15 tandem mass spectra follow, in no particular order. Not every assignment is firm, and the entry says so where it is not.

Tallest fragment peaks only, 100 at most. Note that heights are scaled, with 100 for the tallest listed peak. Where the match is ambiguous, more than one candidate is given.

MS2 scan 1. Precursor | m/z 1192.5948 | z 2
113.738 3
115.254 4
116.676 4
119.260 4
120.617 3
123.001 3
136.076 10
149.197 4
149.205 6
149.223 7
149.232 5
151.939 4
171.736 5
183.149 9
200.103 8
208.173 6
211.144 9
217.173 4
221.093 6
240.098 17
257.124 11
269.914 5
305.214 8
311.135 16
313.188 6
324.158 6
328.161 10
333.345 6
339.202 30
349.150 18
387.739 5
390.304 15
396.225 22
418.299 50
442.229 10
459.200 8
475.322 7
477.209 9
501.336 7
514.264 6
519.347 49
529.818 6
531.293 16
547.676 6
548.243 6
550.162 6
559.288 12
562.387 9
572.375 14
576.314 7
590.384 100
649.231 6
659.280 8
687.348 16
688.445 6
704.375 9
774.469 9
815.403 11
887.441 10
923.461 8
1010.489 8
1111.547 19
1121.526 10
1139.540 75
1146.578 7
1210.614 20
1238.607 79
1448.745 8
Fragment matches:
  136.076 imm Y
  183.149 int(PL-CO)
  200.103 int(QA)
  211.144 int(PL)
  221.093 int(GY)
  257.124 int(QQ)
  305.214 whole tag
  313.188 int(QAL)
  328.161 int(QQA)
  339.202 int(PLQ)
  349.150 int(QGY)
  390.304 a1
  396.225 int(PLQG)
  418.299 b1
  442.229 y4-H2O
  477.209 int(QGYQ)
  501.336 b2-H2O
  519.347 b2
  550.162 int(PSC[+45.9877]SE)
  559.288 int(PLQGY)
  562.387 a3
  572.375 b3-H2O
  590.384 b3
  649.231 int(PSC[+45.9877]SEV)
  687.348 int(PLQGYQ)
  774.469 b5
  923.461 b6
  1010.489 b7
  1111.547 a8
  1121.526 b8-H2O
  1139.540 b8
  1146.578 y10
  1210.614 a9
  1238.607 b9
  1448.745 b11
Candidates:
1. [+304.2071]-LTAPSC[+45.9877]SEVPLQGYQQALE (90%)

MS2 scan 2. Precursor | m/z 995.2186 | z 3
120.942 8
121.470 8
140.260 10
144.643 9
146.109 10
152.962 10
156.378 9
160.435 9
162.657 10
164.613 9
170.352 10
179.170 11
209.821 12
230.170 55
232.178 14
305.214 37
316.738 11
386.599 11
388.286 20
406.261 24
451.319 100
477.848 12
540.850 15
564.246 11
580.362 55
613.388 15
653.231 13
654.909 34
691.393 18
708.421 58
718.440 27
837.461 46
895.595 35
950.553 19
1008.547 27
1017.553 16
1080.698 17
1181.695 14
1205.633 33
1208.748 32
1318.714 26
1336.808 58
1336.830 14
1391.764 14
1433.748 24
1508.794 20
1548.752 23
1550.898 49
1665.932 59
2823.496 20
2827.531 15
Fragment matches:
  305.214 whole tag
  406.261 b1
  451.319 y1
  540.850 b4 2+
  580.362 y2
  691.393 y3-NH3
  708.421 y3
  718.440 b7 2+
  837.461 y4
  950.553 y5
  1008.547 b13-H2O 2+
  1017.553 b13 2+
  1080.698 b4
  1205.633 y8
  1208.748 b5
  1318.714 y9
  1336.808 b6
  1433.748 y10
  1548.752 y11
  1550.898 b8
  1665.932 b9
Candidates:
1. [TMTpro]-TK[TMTpro]LEQQVDDLE[Dehydrated]GSLEQEK[TMTpro] (50%)
2. [TMTpro]-TK[TMTpro]LEQQVDDLEGS[Dehydrated]LEQEK[TMTpro] (40%)

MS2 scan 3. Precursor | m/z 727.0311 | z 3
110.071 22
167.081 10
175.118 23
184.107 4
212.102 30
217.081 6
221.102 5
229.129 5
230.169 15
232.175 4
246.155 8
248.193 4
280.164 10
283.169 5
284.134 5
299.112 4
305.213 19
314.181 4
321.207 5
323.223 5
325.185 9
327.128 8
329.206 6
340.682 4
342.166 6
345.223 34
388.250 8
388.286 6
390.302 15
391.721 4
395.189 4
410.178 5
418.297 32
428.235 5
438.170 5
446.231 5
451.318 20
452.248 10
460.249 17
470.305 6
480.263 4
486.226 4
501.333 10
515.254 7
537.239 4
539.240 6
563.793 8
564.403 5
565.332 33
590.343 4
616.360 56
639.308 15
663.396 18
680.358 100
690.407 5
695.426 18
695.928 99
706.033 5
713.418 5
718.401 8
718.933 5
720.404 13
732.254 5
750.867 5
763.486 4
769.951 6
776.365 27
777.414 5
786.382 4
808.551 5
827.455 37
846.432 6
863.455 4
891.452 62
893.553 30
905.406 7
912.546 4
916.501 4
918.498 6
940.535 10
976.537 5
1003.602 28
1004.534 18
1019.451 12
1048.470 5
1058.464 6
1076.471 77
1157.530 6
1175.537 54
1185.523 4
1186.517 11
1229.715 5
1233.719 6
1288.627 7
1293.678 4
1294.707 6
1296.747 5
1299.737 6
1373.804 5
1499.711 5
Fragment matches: nothing assigned
Candidates: no peptide assigned

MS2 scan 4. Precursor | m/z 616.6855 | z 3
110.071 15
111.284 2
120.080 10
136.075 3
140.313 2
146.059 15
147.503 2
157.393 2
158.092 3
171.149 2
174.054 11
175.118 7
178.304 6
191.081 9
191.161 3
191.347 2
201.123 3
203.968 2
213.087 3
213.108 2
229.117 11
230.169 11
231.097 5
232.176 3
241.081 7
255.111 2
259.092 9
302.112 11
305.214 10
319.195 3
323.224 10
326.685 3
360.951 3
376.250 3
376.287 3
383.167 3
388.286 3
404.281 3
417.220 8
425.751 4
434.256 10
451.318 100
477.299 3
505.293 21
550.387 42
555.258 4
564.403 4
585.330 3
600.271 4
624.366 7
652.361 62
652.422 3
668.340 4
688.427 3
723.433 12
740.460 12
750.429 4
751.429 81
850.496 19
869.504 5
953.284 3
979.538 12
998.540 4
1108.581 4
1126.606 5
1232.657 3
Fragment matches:
  120.080 imm F
  201.123 int(VE-CO)
  229.117 int(VE)
  231.097 int(EE-CO)
  241.081 int(EE-H2O)
  259.092 int(EE)
  305.214 whole tag
  434.256 b1
  451.318 y1
  477.299 a2
  505.293 b2
  550.387 y2
  624.366 a3
  652.361 b3
  723.433 y3-NH3
  740.460 y3
  751.429 b4
  850.496 b5
  869.504 y4
  979.538 b6
  998.540 y5
  1108.581 b7
Candidates:
1. [TMTpro]-EAFVVEEW[Trp->Kynurenin]VK[TMTpro] (90%)
Backbone bonds with an ion: 9 of 9

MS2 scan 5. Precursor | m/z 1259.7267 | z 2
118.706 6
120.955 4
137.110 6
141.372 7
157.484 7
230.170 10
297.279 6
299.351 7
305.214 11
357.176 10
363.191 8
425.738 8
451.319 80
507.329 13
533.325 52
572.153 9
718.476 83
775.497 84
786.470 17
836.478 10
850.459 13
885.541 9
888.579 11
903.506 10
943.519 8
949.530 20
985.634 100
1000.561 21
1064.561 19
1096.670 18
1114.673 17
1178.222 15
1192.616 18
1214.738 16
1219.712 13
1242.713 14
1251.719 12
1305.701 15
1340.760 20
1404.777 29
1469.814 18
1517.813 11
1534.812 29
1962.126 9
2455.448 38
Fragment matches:
  305.214 whole tag
  357.176 int(DQL)
  451.319 y1
  533.325 b1
  718.476 y4
  775.497 y5
  786.470 b4-CH4SO
  850.459 b4
  888.579 y6
  949.530 b5
  985.634 y7
  1000.561 b6-CH4SO
  1064.561 b6
  1096.670 y8-H2O
  1114.673 y8
  1192.616 b7
  1305.701 b8
  1404.777 b9
  1469.814 b10-CH4SO
Candidates:
1. [TMTpro]-K[Succinyl]M[Oxidation]GLVDQLVEPLGPGIK[TMTpro] (90%)
Backbone bonds with an ion: 12 of 16

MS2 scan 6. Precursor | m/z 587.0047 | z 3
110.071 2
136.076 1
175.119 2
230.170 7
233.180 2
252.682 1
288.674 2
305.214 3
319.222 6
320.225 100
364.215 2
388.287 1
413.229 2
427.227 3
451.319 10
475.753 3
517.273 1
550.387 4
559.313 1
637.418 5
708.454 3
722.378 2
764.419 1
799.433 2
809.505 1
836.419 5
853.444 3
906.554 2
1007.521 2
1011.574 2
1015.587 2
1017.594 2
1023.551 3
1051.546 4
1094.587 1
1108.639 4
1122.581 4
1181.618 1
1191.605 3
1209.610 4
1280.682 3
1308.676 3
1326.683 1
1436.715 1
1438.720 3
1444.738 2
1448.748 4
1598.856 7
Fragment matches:
  136.076 imm Y
  288.674 b2 2+
  305.214 whole tag
  427.227 b4 2+
  451.319 y1
  475.753 b5 2+
  517.273 b6-H2O 2+
  550.387 y2
  559.313 b2-NH3
  637.418 y3
  708.454 y4
  722.378 b3-NH3
  809.505 y5
  836.419 b4-NH3
  853.444 b4
  906.554 y6
  1023.551 a6
  1051.546 b6
  1094.587 a7
  1122.581 b7
  1181.618 a8
  1191.605 b8-H2O
  1209.610 b8
  1280.682 y9-H2O
  1308.676 b9
Candidates:
1. [TMTpro]-RDYNPTASVK[TMTpro] (99%)
Backbone bonds with an ion: 7 of 9

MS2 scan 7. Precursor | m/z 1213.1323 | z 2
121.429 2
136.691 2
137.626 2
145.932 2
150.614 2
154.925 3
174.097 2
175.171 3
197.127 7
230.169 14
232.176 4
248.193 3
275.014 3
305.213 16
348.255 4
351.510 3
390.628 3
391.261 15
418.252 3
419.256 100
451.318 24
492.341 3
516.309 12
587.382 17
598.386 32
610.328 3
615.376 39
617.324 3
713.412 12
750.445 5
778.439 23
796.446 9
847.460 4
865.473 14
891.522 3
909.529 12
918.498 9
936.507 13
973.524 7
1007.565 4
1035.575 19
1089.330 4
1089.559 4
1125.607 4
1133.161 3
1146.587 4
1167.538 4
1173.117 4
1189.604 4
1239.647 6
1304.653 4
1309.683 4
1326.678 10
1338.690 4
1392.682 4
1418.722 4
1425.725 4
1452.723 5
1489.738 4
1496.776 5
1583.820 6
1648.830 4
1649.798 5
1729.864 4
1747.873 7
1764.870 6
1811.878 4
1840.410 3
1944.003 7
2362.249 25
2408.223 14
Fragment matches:
  197.127 int(PV)
  305.213 whole tag
  391.261 a1
  419.256 b1
  451.318 y1
  516.309 b2
  587.382 a3
  598.386 y2
  615.376 b3
  617.324 int(PVYSAV)
  713.412 y3
  750.445 a4
  778.439 b4
  796.446 y4-CH4SO
  847.460 b5-H2O
  865.473 b5
  909.529 y5-CH4SO
  918.498 b6-H2O
  936.507 b6
  973.524 y5
  1035.575 b7
  1125.607 y7-CH4SO
  1189.604 y7
  1239.647 y8-CH4SO
  1326.678 y9-CH4SO
  1452.723 b11
  1489.738 y10
  1496.776 y11-CH4SO
  1583.820 y12-CH4SO
Candidates:
1. [TMTpro]-NPVYSAVSNTDLM[Oxidation]DFK[TMTpro] (99%)
Backbone bonds with an ion: 12 of 15

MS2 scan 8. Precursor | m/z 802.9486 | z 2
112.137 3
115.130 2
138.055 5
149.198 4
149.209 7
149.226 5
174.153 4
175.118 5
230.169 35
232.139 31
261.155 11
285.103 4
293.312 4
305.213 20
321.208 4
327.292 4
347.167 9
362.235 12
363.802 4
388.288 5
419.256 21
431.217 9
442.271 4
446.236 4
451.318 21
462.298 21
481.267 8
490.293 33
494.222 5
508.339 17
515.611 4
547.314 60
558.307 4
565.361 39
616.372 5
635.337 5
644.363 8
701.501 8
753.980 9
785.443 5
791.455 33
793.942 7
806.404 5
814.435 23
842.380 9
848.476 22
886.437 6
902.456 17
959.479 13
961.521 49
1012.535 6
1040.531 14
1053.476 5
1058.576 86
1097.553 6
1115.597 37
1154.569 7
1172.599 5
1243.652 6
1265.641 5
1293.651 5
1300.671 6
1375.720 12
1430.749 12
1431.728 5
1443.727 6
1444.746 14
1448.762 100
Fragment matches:
  305.213 whole tag
  362.235 b1
  419.256 b2
  451.318 y1
  462.298 a3
  481.267 y7 2+
  490.293 b3
  494.222 int(PP[Oxidation]GPE)
  508.339 y2
  547.314 b4
  558.307 y9 2+
  565.361 y3
  616.372 a5
  644.363 b5
  791.455 y5
  793.942 parent-H2O 2+
  814.435 b7
  848.476 y6
  961.521 y7
  1012.535 a9
  1040.531 b9
  1058.576 y8
  1097.553 b10
  1115.597 y9
  1154.569 b11
  1243.652 y11
Candidates:
1. [TMTpro]-GGAGPP[Oxidation]GPEGGK[TMTpro] (90%)
Backbone bonds with an ion: 10 of 11

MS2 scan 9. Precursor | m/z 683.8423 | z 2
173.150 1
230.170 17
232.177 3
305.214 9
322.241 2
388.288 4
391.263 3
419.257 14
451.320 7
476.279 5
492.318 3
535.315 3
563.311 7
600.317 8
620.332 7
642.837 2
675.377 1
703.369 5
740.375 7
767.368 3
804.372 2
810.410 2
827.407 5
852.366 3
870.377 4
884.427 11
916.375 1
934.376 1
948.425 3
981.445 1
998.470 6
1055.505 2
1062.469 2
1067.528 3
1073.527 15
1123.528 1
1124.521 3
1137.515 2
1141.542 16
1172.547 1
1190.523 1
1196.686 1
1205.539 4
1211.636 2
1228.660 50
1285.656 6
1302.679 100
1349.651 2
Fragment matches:
  305.214 whole tag
  391.263 a1
  419.257 b1
  451.320 y1
  476.279 b2
  535.315 a3
  563.311 b3
  600.317 y2
  620.332 b4
  703.369 b5-CH4SO
  740.375 y4-CH4SO
  767.368 b5
  804.372 y4
  827.407 y5-CH4SO
  852.366 b6-CH4SO
  884.427 y6-CH4SO
  948.425 y6
Candidates:
1. [+304.2071]-NGSGM[+15.9949]C[+45.9877]K[+304.2071] (90%)

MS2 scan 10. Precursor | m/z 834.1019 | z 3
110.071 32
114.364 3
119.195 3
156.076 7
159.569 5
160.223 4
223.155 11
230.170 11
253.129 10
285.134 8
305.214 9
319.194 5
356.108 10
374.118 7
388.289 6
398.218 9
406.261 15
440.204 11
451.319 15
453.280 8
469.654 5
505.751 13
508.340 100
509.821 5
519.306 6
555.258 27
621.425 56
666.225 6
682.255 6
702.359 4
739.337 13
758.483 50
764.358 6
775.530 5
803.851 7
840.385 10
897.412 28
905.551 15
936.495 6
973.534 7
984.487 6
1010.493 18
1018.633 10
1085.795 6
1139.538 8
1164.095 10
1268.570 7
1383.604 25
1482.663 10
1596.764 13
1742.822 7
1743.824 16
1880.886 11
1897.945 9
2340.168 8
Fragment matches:
  110.071 imm H
  285.134 int(FH)
  305.214 whole tag
  356.108 int(EED-H2O)
  374.118 int(EED)
  398.218 int(LFH)
  406.261 b1
  451.319 y1
  453.280 y5 2+
  508.340 y2
  509.821 y6 2+
  555.258 b2
  621.425 y3
  739.337 b4
  758.483 y4
  840.385 b5
  897.412 b6
  905.551 y5
  973.534 y15 2+
  1010.493 b7
  1018.633 y6
  1139.538 b8
  1268.570 b9
  1383.604 b10
  1482.663 b11
  1742.822 b13
Candidates:
1. [+304.2071]-TC[+45.9877]PSTGLEEDVLFHIGK[+304.2071] (90%)

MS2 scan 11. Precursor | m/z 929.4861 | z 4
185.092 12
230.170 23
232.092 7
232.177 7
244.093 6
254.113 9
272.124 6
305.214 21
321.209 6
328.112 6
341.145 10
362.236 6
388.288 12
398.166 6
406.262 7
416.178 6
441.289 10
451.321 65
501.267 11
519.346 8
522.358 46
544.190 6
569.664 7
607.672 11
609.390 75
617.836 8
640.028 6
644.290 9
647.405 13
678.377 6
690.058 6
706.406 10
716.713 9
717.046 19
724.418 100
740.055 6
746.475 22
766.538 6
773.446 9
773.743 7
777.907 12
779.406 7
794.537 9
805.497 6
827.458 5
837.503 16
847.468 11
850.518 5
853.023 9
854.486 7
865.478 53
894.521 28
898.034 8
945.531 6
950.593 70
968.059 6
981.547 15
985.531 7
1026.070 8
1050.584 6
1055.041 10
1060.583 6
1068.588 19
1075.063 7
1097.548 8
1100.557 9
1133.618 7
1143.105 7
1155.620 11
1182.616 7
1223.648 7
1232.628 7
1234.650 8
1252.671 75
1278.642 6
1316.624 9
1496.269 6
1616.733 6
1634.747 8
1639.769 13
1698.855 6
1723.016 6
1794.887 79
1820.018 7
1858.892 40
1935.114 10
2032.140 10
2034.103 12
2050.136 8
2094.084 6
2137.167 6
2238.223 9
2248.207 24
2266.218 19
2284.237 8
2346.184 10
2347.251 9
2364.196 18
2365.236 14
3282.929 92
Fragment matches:
  185.092 int(PS)
  232.092 int(SSG)
  244.093 int(EN)
  254.113 int(PSS-H2O)
  272.124 int(PSS)
  305.214 whole tag
  328.112 int(PDD)
  341.145 int(ENP)
  362.236 b1
  416.178 int(PSSSG)
  441.289 b3 2+
  451.321 y1
  522.358 y2
  544.190 int(PDDSE)
  569.664 b7 3+
  607.672 b8 3+
  609.390 y3
  617.836 y10-H2O 2+
  640.028 b9 3+
  678.377 b10 3+
  706.406 y4-H2O
  716.713 b11 3+
  717.046 b11 3+ isotope
  724.418 y4
  766.538 a2
  773.446 int(PK[TMTpro]EN)
  794.537 b2
  837.503 y5
  894.521 y6
  950.593 b4-H3PO4
  968.059 b10-H3PO4 2+
  981.547 y7
  985.531 int(PK[TMTpro]ENPD)
  1050.584 y8-H2O
  1068.588 y8
  1133.618 b13-H3PO4 2+
  1155.620 y9
  1234.650 y10-H2O
  1252.671 y10
  1496.269 b20 2+
  1723.016 b8-H3PO4
  1935.114 b10-H3PO4
  2050.136 b11-H3PO4
  2137.167 b12-H3PO4
  2266.218 b13-H3PO4
  2346.184 b13-H2O
  2364.196 b13
Candidates:
1. [TMTpro]-GK[TMTpro]SS[Phospho]PK[TMTpro]ENPDDSEVPSSSGIDSAK[TMTpro] (90%)
Backbone bonds with an ion: 19 of 23

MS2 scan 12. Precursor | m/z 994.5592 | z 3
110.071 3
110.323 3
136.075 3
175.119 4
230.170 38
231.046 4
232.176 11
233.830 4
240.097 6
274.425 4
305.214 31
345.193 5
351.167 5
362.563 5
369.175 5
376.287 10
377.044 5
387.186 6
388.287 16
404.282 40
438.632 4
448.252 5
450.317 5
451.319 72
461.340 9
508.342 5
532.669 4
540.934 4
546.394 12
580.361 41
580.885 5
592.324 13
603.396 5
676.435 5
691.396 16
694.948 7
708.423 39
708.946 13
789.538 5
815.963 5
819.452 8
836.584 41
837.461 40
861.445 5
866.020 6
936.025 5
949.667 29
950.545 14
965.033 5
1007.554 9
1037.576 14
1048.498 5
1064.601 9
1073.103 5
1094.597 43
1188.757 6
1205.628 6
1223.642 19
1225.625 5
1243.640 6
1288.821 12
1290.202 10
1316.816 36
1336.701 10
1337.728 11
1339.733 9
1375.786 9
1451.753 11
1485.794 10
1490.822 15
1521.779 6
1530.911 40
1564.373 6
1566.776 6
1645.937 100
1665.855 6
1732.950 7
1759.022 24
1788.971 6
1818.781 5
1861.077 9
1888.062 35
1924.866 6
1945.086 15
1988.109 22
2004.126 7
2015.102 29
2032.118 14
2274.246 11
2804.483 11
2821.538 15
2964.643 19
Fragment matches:
  240.097 int(E[Dehydrated]Q)
  305.214 whole tag
  376.287 a1
  387.186 int(LEGS)
  404.282 b1
  451.319 y1
  546.394 int(K[TMTpro]L)
  580.361 y2
  691.396 y3-NH3
  708.423 y3
  819.452 y4-H2O
  836.584 b2
  837.461 y4
  936.025 b11-NH3 2+
  949.667 b3
  950.545 y5
  1007.554 b13-H2O 2+
  1037.576 y6
  1073.103 b14 2+
  1094.597 y7
  1188.757 b5
  1205.628 y8-H2O
  1223.642 y8
  1288.821 a6
  1316.816 b6
  1451.753 y10
  1530.911 b8
  1566.776 y11
  1645.937 b9
  1665.855 y12
  1759.022 b10
  1888.062 b11
  1945.086 b12
  2004.126 a13
  2015.102 b13-NH3
  2032.118 b13
  2274.246 b15
Candidates:
1. [TMTpro]-VK[TMTpro]LE[Dehydrated]QQVDDLEGSLEQEK[TMTpro] (85%)
Backbone bonds with an ion: 16 of 17

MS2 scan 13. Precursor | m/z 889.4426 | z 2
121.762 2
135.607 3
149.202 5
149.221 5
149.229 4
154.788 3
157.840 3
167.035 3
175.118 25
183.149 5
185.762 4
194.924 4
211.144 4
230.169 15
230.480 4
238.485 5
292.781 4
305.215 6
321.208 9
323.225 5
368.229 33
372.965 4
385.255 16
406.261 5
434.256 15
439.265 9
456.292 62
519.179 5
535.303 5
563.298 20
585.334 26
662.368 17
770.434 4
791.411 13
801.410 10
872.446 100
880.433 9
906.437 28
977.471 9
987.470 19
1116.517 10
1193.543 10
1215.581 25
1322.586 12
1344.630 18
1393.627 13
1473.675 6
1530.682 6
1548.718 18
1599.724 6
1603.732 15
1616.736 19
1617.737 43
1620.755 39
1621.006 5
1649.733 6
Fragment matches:
  175.118 y1
  183.149 int(PL-CO)
  211.144 int(PL)
  305.215 whole tag
  368.229 y3-NH3
  385.255 y3
  406.261 a1
  434.256 b1
  439.265 y4-NH3
  456.292 y4
  535.303 a2
  563.298 b2
  585.334 y5
  662.368 b3
  791.411 b4
  801.410 y7
  872.446 y8
  880.433 parent-H2O 2+
  906.437 b5
  977.471 b6
  987.470 y9
  1116.517 y10
  1193.543 b8
  1215.581 y11
  1322.586 b9
  1344.630 y12
  1393.627 b10
Candidates:
1. [TMTpro]-EEVEDASEEAPLR (99%)
Backbone bonds with an ion: 10 of 12

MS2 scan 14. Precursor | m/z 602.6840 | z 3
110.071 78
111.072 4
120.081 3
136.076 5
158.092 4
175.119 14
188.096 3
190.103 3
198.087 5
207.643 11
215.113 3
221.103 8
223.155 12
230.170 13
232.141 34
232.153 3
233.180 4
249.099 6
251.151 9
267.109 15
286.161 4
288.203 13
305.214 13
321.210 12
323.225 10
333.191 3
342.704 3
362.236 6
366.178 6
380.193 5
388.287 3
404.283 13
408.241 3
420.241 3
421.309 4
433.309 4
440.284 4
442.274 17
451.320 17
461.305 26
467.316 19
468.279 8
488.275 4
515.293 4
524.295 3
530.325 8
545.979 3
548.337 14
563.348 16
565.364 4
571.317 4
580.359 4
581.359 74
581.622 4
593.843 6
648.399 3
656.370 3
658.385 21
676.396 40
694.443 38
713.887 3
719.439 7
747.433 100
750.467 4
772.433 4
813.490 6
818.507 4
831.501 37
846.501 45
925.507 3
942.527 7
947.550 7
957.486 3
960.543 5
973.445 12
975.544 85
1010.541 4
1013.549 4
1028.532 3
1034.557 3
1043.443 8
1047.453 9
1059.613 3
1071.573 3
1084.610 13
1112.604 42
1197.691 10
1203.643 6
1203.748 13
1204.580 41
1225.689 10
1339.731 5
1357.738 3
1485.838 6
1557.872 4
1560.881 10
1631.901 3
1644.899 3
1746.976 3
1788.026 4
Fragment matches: nothing assigned
Candidates: unidentified

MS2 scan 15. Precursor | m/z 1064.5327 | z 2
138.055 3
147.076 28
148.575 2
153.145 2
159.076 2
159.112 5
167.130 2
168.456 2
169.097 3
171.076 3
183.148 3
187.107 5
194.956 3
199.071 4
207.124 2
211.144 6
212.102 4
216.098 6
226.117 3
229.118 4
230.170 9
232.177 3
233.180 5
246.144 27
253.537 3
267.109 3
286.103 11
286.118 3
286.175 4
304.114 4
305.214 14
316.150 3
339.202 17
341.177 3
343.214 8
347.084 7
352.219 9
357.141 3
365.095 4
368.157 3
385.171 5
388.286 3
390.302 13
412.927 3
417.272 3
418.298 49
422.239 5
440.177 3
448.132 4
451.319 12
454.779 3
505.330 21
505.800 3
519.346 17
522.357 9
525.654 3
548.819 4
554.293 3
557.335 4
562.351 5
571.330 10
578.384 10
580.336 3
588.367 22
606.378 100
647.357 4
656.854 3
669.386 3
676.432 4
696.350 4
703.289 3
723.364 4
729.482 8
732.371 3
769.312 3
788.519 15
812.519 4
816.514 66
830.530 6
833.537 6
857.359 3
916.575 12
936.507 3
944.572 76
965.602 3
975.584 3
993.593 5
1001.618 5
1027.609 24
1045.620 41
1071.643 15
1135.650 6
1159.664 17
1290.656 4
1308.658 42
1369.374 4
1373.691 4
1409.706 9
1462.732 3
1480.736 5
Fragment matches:
  147.076 y1
  159.076 int(AS)
  159.112 int(SV-CO)
  169.097 int(SV-H2O)
  183.148 int(PL-CO)
  187.107 int(SV)
  211.144 int(PL)
  216.098 int(TN)
  229.118 y2-NH3
  246.144 y2
  286.103 int(SES-H2O)
  286.175 int(SVV)
  304.114 int(SES)
  305.214 whole tag
  316.150 int(ESV)
  339.202 int(PLQ)
  347.084 int(TNC[+45.9877]-H2O)
  365.095 int(TNC[+45.9877])
  390.302 a1
  418.298 b1
  505.330 b2
  554.293 int(PLQTN)
  578.384 a3
  588.367 b3-H2O
  606.378 b3
  703.289 int(PLQTNC[+45.9877])
  788.519 a5
  816.514 b5
  916.575 a6
  944.572 b6
  1027.609 b7-H2O
  1045.620 b7
  1159.664 b8
  1290.656 b9-H2O
  1308.658 b9
  1409.706 b10
  1462.732 b11-H2O
  1480.736 b11
Candidates:
1. [+304.2071]-LSTPLQTNC[+45.9877]TASESVVQ (90%)

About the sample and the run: Organism of origin: Mus musculus. Protein digestion was performed with trypsin. Run on Orbitrap Fusion Lumos.